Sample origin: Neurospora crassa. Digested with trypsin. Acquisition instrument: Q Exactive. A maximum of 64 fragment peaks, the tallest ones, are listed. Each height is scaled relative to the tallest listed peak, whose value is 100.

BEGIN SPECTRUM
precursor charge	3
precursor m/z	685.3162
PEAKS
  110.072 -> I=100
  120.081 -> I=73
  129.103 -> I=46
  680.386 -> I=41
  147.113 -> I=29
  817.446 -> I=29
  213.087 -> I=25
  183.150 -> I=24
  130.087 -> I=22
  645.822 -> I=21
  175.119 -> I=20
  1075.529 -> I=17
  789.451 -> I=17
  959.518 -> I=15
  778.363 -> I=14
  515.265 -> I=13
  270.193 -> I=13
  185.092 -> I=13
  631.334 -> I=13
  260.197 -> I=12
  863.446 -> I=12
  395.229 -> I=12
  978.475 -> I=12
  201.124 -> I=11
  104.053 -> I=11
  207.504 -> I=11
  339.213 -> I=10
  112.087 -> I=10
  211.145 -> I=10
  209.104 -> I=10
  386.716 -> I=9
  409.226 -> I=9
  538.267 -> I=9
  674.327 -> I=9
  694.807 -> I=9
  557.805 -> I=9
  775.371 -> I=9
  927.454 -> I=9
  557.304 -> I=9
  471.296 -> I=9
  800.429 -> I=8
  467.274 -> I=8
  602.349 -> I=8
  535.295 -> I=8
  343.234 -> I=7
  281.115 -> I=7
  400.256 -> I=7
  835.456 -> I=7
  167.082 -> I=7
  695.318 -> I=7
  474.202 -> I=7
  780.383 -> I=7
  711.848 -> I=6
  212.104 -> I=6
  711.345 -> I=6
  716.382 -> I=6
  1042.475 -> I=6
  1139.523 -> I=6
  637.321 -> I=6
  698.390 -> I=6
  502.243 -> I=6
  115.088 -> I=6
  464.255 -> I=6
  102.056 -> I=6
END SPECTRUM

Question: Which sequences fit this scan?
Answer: RLS[+79.9663]QVNHPDFNMAGM[+15.9949]LK, probability 99%

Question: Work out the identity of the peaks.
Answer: Imm-H (110.072) | Imm-F (120.081) | y1-H2O (129.103) | b6-H3PO4 (680.386) | y1 (147.113) | b7-H3PO4 (817.446) | int PD (213.087) | y1-NH3 (130.087) | b11-H3PO4²⁺ (645.822) | y10-CH4SO (1075.529) | b6 (778.363) | b9-H3PO4²⁺ (515.265) | b2 (270.193) | int PD-CO (185.092) | y2 (260.197) | y8-CH4SO (863.446) | y9-CH4SO (978.475) | Imm-M (104.053) | b3-H3PO4 (339.213) | Imm-R-NH3 (112.087) | b7-H3PO4²⁺ (409.226) | b11²⁺ (694.807) | b14-H3PO4²⁺ (775.371) | y8 (927.454) | y5-CH4SO (471.296) | b4-H3PO4 (467.274) | y5 (535.295) | y3-CH4SO (343.234) | y4-CH4SO (400.256) | int PDFN (474.202) | y7 (780.383) | b12-H3PO4²⁺+i (711.848) | b12-H3PO4²⁺ (711.345) | y7-CH4SO (716.382) | y9 (1042.475) | y10 (1139.523) | y4 (464.255)

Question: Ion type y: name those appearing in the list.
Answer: y1, y2, y4, y5, y7, y8, y9 and y10.

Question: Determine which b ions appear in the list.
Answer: b2, b6 and b11.

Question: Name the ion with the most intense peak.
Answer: You are looking at Imm-H at m/z 110.072, which corresponds to the immonium ion of histidine.